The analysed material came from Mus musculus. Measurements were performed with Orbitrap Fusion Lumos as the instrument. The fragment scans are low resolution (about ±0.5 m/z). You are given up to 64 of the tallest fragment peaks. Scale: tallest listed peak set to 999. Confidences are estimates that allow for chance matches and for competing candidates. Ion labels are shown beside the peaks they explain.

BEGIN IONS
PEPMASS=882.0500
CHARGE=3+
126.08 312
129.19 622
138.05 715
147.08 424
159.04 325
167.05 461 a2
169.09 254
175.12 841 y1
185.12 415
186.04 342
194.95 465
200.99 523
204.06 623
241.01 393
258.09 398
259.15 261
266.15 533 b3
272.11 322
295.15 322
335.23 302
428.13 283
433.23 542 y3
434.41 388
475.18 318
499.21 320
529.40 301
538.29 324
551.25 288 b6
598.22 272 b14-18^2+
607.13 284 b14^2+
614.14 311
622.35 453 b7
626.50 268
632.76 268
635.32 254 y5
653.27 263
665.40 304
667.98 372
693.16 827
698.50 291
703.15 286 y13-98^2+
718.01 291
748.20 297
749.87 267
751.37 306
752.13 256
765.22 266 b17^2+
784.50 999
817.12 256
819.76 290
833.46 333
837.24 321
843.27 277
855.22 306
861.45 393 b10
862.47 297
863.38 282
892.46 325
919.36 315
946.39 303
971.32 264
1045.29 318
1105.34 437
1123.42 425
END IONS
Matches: {"GHAPSTAAPAPSPAPMSSS[Phospho]VQSDEER": "outside chance", "GHAPSTAAPAPS[Phospho]PAPMSSSVQSDEER": "outside chance", "GHAPSTAAPAPSPAPMSS[Phospho]SVQSDEER": "outside chance", "GHAPSTAAPAPSPAPMS[Phospho]SSVQSDEER": "outside chance"}
The fragments leave the site open.
Protein match: Transmembrane protein 163 (Tmem163, Q8C996)
Position in protein: 24-49
Organism: Mus musculus
Observed mass: 2643.128 Da